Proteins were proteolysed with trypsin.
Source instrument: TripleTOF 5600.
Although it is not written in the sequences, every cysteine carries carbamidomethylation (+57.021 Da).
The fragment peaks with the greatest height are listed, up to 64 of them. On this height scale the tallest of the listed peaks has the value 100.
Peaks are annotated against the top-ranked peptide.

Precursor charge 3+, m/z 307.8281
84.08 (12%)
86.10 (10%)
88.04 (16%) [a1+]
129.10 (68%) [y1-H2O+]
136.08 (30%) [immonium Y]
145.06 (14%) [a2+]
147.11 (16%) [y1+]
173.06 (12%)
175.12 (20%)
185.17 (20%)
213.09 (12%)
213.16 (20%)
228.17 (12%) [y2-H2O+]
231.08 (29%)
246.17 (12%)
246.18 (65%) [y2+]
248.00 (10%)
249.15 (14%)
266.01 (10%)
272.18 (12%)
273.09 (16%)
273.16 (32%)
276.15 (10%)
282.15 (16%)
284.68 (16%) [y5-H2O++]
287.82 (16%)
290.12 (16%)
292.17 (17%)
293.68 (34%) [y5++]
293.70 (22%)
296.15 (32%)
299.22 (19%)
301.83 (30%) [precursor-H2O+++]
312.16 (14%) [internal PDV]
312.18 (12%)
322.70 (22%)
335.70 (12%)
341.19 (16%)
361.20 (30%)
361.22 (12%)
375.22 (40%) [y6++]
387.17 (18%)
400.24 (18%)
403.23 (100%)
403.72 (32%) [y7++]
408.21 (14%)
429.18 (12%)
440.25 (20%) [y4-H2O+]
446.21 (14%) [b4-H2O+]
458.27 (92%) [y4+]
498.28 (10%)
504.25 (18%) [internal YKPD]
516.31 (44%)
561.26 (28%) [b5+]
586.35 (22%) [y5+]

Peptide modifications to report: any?
No reportable modification.

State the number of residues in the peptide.
8 amino acid residues.

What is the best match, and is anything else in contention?
DGYKPDVK (confidence 99%)

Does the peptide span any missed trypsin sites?
Missed cleavages: none.

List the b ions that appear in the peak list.
b5.

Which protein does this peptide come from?
U4/U6.U5 tri-snRNP-associated protein 1 (SART1, O43290), residues 702 to 709.

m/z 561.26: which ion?
The annotation at m/z 561.26 is b5+, which stands for the first 5 residues (DGYKP), charge 1+.